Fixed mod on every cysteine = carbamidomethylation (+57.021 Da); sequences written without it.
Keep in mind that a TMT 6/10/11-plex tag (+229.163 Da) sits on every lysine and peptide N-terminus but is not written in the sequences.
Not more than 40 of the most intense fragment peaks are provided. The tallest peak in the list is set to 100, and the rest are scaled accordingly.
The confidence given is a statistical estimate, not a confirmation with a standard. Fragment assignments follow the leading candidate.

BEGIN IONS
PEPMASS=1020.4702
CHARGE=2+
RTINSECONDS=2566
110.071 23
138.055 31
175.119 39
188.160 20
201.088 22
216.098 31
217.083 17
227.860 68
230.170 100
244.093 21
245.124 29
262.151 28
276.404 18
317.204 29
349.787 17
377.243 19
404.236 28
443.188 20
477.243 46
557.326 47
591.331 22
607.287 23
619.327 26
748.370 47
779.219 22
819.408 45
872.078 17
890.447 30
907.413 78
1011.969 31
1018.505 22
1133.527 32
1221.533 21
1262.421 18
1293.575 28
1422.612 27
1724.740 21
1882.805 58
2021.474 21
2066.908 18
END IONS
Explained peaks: y1+ = 175.119, y2+ = 262.151, y4+ = 477.243, y8+ = 907.413, y11+ = 1221.533, b1+ = 317.204, b2+ = 404.236, b4+ = 619.327, b5+ = 748.370, b6+ = 819.408, b7+ = 890.447, b8+ = 1018.505, b9+ = 1133.527, y2-NH3+ = 245.124, a4+ = 591.331, p-NH3++ = 1011.969, int(EA) = 201.088, int(NT) = 216.098, int(DT) = 217.083, int(QD) = 244.093, cleaved tag = 230.170
Interpretation: SSNTEAAQDTAEESQSR (high, 99%)
Calculated mass: 2038.9242 Da
Bond coverage: 11 of 16
Taxon: Drosophila melanogaster
Observed mass: 2038.926 Da
Residues the ladder does not order: N3-T4, T10-E13, S14-Q15

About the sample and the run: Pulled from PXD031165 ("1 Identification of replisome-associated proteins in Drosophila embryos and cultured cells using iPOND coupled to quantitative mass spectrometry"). In terms of species, the sample is from Drosophila melanogaster. enzyme=trypsin. Method used for fragmentation: HCD.